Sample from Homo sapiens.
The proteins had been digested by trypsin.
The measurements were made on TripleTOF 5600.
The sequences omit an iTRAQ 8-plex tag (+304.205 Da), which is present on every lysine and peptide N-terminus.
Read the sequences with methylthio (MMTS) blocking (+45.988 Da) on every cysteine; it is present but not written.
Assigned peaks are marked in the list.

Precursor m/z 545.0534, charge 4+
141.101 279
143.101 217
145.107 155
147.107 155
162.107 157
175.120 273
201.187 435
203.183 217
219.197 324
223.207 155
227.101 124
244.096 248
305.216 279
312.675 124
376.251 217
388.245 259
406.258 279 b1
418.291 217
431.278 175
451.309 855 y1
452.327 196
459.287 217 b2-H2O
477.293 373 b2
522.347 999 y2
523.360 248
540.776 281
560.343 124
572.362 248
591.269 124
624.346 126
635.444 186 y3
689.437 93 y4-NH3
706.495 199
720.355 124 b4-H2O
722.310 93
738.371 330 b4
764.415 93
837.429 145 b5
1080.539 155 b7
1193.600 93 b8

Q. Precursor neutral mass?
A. Result 2176.184 Da; calc: (m/z − 1.00728) × 4.

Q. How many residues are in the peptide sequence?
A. 14 residues.

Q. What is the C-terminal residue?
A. That is lysine (K).

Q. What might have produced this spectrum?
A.
- TAM(+15.99)NVNEIFMAIAK: 95%

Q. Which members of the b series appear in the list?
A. b1, b2, b4, b5, b7 and b8.